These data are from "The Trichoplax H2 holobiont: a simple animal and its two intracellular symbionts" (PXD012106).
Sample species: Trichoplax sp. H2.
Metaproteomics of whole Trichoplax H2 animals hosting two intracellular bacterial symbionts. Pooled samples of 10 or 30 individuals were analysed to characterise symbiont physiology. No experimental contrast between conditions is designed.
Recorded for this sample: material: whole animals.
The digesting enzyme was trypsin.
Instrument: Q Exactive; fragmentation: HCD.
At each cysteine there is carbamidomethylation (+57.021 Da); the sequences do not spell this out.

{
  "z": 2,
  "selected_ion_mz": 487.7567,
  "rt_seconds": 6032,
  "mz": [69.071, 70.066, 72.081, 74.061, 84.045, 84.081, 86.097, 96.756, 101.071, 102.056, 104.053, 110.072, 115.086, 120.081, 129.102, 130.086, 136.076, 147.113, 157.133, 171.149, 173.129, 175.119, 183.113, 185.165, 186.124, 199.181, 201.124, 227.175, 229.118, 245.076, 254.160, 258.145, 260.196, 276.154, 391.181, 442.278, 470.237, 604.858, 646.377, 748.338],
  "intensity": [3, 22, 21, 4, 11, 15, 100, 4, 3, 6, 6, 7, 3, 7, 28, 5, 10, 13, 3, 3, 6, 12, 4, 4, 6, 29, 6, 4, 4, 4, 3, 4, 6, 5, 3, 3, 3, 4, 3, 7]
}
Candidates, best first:
* LIDEIDEK 0.80
* LLDEIDEK 0.15
Ions assigned (first sequence): 147.11 y1, 276.15 y2, 391.18 y3, 748.34 y6, 227.18 b2, 129.10 y1-H2O, 130.09 y1-NH3, 258.15 y2-H2O, 199.18 a2, 201.12 internal ID-CO, 229.12 internal ID, 245.08 internal DE, 84.05 E-H2O immonium, 84.08 K-NH3 immonium, 86.10 L/I immonium, 102.06 E immonium